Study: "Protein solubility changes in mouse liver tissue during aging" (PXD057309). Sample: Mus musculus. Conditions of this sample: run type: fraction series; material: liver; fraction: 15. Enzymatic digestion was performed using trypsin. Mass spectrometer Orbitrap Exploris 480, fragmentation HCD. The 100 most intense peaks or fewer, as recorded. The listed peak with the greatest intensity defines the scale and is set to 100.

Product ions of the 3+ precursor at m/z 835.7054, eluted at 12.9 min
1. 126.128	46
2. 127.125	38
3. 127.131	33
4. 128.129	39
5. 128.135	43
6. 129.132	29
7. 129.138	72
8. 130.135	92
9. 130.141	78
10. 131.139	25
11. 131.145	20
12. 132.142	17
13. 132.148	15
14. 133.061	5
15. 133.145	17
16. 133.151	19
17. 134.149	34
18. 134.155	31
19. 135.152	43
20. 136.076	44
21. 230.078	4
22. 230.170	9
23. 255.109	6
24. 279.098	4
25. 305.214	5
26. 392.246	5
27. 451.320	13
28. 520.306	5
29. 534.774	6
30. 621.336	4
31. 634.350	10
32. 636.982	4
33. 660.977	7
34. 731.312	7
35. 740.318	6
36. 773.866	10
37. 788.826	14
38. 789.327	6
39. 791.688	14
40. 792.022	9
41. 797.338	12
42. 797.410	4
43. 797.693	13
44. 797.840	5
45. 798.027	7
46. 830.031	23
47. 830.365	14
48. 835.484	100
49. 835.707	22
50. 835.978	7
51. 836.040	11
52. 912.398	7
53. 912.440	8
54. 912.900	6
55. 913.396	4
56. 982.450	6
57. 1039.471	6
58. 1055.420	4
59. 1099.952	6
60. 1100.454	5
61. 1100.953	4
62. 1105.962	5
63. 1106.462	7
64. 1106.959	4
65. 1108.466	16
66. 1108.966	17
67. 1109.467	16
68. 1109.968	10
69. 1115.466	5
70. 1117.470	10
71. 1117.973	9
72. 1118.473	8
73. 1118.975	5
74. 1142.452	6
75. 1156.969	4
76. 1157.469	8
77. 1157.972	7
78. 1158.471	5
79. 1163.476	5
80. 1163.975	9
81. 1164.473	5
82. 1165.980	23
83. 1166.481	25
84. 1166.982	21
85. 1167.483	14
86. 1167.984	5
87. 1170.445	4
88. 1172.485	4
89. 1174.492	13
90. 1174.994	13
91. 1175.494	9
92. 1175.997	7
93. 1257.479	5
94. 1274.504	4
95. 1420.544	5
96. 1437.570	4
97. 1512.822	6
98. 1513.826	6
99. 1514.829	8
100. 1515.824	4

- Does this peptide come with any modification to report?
  Yes. On the peptide: a TMTpro tag on the N-terminus.

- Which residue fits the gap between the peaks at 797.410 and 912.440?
  The residue matching the gap of 115.030 is aspartate (D), residue mass 115.027.

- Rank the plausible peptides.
  (+304.21)-SQGGYDRYSGGNYRDNYDN
Reliability: confident, 99%
Runners-up: none

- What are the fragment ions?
  126.128 tag reporter; 127.125 tag reporter; 127.131 tag reporter; 128.129 tag reporter; 128.135 tag reporter; 129.132 tag reporter; 129.138 tag reporter; 130.135 tag reporter; 130.141 tag reporter; 131.139 tag reporter; 131.145 tag reporter; 132.142 tag reporter; 132.148 tag reporter; 133.145 tag reporter; 133.151 tag reporter; 134.149 tag reporter; 134.155 tag reporter; 135.152 tag reporter; 136.076 Imm-Y; 230.078 y2-H2O; 305.214 whole tag; 392.246 b1; 520.306 b2; 534.774 b7++; 634.350 b4; 773.866 b12++; 788.826 y13-NH3++; 789.327 y13-NH3++ M+1; 797.338 y13++; 797.410 b5; 797.840 y13++ M+1; 830.031 p-NH3+++; 830.365 p-NH3+++ M+1; 835.707 p+++; 836.040 p+++ M+1; 912.440 b6; 982.450 b15-NH3++; 1039.471 b16-NH3++; 1055.420 y8-H2O; 1170.445 y10-NH3; 1257.479 y11-NH3; 1274.504 y11; 1420.544 y12-NH3; 1437.570 y12

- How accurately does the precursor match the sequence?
  We calculate m/z 835.7044, so the error is +1.2 ppm.

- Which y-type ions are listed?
  y11, y12 and y13.